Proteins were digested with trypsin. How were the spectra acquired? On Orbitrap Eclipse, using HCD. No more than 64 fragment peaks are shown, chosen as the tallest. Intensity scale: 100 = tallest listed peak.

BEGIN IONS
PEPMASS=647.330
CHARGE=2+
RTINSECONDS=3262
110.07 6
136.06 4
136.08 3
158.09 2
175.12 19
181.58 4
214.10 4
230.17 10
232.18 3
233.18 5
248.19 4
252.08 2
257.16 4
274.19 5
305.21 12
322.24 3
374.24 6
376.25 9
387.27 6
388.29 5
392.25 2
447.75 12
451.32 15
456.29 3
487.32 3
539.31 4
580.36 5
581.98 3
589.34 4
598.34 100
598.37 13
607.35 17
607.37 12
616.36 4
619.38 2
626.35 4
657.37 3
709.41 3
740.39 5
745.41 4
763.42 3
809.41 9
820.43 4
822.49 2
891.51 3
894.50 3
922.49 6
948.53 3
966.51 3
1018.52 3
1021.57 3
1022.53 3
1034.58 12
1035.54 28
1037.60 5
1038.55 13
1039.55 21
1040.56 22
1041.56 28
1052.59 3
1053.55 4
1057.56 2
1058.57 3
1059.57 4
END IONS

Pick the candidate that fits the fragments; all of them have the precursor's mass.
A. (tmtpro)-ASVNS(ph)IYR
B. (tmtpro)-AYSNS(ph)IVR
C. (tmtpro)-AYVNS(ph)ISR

Answer: B
b and y ions matched: 2 for A, 7 for B and 3 for C.

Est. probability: 99%
Fragment matches: immonium Y (136.08), y1-NH3 (158.09), y1 (175.12), y2-NH3 (257.16), y2 (274.19), cleaved tag (305.21), b1 (376.25), y3 (387.27), y4-H3PO4 (456.29), b2 (539.31), precursor-H3PO4++ (598.34), b3 (626.35), y6-H3PO4 (657.37), b4 (740.39), b5-H3PO4 (809.41), y7-H3PO4 (820.43), b6-H3PO4 (922.49), b7-H3PO4 (1021.57)